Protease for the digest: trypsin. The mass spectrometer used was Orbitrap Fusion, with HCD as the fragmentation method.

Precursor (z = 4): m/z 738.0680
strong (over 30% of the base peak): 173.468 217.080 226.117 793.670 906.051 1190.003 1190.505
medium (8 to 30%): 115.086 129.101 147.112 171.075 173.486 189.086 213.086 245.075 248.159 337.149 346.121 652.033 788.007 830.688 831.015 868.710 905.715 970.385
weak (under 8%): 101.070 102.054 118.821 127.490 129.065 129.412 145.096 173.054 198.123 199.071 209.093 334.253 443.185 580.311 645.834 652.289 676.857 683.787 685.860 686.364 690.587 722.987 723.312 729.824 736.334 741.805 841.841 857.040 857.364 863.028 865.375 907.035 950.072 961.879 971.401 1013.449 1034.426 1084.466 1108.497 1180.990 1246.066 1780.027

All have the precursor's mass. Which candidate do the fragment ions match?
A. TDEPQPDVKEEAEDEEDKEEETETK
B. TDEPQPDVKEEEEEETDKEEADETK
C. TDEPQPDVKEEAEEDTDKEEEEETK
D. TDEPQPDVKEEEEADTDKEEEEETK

The peptide is TDEPQPDVKEEAEDEEDKEEETETK (A). Tally of matched b and y ions: 15 for A, 12 for B, 12 for C and 12 for D.

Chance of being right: 99%
Fragment ions: 147.112 y1 +K, 248.159 y2 +T, 736.334 y6, 865.375 y7 +E, 1108.497 y9 +DK, 683.787 y11²⁺ +EE, 970.385 y16²⁺, 1034.426 y17²⁺ +K, 722.987 y18³⁺ +V, 1190.003 y20²⁺ +PD, 793.670 y20³⁺, 868.710 y22³⁺ +PQ, 950.072 y24³⁺ +DE, 217.080 b2 +TD, 346.121 b3 +E, 129.101 y1-H2O, 961.879 y16-NH3²⁺, 1180.990 y20-H2O²⁺, 199.071 b2-H2O, 189.086 a2, 101.070 imm Q, 102.054 imm E, 1190.505 y20²⁺ isotope